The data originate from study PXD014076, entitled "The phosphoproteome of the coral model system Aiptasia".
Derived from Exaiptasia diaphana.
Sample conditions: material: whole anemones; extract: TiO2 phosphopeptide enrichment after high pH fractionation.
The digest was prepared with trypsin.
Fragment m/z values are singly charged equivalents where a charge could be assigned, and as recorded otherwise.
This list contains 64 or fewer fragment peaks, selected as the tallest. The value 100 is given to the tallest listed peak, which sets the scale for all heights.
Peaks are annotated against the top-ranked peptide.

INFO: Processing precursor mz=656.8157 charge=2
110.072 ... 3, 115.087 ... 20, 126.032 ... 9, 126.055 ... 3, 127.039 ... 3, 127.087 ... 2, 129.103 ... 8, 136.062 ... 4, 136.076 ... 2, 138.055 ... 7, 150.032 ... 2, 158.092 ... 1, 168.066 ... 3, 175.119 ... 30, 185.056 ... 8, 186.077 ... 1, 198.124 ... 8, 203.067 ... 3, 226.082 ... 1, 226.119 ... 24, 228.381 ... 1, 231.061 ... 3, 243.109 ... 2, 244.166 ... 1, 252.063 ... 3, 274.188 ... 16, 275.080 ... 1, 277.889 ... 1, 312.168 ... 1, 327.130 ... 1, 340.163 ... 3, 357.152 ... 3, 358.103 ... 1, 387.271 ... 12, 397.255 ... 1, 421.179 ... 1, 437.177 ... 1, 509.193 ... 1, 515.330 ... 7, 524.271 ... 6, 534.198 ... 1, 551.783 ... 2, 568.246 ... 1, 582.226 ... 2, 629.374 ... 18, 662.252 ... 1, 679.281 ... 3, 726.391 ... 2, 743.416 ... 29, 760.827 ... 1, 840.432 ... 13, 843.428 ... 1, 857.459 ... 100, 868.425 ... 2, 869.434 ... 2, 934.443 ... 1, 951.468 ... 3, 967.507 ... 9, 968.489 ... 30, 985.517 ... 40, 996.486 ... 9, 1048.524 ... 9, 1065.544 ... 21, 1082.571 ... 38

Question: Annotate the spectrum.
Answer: y1 +R at 175.12; y2 +V at 274.19; y3 +I at 387.27; y4 +Q at 515.33; y5 +N at 629.37; y6 +N at 743.42; y7 +N at 857.46; y8 +Q at 985.52; y9 +P at 1082.57; b2 +DD at 231.06; y1-NH3 at 158.09; y6-NH3 at 726.39; y7-NH3 at 840.43; y8-NH3 at 968.49; y9-NH3 at 1065.54; a2 at 203.07; internal PQ-CO at 198.12; internal PQ at 226.12; internal QN at 243.11; internal PQN at 340.16; internal QNN at 357.15; internal PQNNN at 568.25

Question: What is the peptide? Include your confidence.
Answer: DDPQNNNQIVR
Confidence: 99%

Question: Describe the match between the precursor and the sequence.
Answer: The error is +0.1 ppm, given a calculated m/z of 656.8156.